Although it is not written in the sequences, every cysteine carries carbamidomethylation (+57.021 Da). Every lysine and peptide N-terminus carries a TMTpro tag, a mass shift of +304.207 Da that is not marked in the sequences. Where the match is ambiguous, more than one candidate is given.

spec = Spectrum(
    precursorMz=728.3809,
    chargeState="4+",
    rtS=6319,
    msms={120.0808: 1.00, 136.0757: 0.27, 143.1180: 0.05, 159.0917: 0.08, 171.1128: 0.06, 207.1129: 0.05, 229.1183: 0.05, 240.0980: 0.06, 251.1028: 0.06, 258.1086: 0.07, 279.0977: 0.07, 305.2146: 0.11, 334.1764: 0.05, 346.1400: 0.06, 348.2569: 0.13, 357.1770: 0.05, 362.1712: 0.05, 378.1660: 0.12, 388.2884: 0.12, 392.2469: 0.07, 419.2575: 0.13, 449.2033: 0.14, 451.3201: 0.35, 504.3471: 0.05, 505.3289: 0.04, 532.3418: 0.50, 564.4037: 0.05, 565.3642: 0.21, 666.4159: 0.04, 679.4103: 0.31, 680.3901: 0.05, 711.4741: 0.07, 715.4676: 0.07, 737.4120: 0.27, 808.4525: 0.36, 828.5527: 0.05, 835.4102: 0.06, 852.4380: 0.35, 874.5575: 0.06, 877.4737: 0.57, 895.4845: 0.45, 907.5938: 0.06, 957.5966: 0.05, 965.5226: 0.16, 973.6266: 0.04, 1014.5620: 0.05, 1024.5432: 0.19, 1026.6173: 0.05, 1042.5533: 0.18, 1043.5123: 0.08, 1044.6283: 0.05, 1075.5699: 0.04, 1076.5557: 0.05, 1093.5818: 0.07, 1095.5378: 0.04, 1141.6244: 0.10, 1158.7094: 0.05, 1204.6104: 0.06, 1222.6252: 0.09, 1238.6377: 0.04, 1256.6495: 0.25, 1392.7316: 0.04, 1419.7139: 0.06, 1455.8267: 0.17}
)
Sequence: NIFESFVDYVAVEQLDGDNK [confident, 99%]
Theoretical neutral mass: 2909.4944 Da
Mass error: +0.0 ppm
Intensity explained: 84%
Backbone bonds with an ion: 18 of 19
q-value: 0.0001
Protein: Ubiquitin carboxyl-terminal hydrolase 7 (Usp7, Q4VSI4)
Observed mass: 2909.494 Da
Peak identities:
451.3201: y1
565.3642: y2
680.3901: y3
737.4120: y4
852.4380: y5
965.5226: y6
1093.5818: y7
1222.6252: y8
1392.7316: y10
419.2575: b1
532.3418: b2
679.4103: b3
808.4525: b4
895.4845: b5
1042.5533: b6
1141.6244: b7
1256.6495: b8
1419.7139: b9
835.4102: y5-NH3
1075.5699: y7-H2O
1076.5557: y7-NH3
1204.6104: y8-H2O
1043.5123: y16-NH3++
877.4737: b5-H2O
1024.5432: b6-H2O
1238.6377: b8-H2O
504.3471: a2
1014.5620: a6
143.1180: int VA-CO
171.1128: int VA
229.1183: int VE
240.0980: int EQ-H2O
251.1028: int DY-CO
258.1086: int EQ
279.0977: int DY
334.1764: int SFV
357.1770: int VEQ
362.1712: int FVD
378.1660: int VDY
449.2033: int SFVD
120.0808: imm F
136.0757: imm Y
305.2146: tag ion

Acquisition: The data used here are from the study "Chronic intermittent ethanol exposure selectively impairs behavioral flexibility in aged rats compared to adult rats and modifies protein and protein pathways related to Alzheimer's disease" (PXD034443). Sample source (organism): Rattus norvegicus. Conditions of this sample: material: hippocampus; time: aged (70 weeks old at start); tmt mix: ethanol gavage and water gavage rats; fraction: 3. enzyme=trypsin. Measurements were performed with Q Exactive HF as the instrument.